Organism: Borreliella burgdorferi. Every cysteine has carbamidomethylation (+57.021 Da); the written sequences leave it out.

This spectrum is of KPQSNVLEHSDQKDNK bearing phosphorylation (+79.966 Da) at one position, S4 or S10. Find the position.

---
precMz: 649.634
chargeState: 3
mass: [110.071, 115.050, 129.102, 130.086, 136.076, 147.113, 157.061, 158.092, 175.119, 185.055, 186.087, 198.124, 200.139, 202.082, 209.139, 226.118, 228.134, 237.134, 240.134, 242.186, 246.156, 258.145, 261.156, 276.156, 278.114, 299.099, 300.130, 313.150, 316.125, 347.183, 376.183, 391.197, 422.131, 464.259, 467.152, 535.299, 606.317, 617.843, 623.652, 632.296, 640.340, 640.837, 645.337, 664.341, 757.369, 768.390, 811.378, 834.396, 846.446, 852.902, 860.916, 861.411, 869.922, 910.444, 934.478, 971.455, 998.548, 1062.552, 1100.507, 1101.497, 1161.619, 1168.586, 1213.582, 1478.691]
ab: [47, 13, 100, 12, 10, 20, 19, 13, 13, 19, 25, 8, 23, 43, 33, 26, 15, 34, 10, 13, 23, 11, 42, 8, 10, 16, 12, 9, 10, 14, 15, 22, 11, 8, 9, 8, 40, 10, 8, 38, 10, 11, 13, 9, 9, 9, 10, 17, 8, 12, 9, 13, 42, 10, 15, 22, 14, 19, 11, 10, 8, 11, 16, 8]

site: S4 | peptide: KPQS[Phospho]NVLEHSDQKDNK. y7 at 834.396, y8 at 971.455 and y10 at 1213.582: consistent with S4, not with S10.

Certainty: high
Explained peaks:
110.071: imm. H
129.102: y1-H2O
130.086: y1-NH3
147.113: y1
261.156: y2
376.183: y3
834.396: y7
860.916: y15-H3PO4^2
861.411: y15-H3PO4^2 M+1
971.455: y8
1100.507: y9
1101.497: y9 M+1
1213.582: y10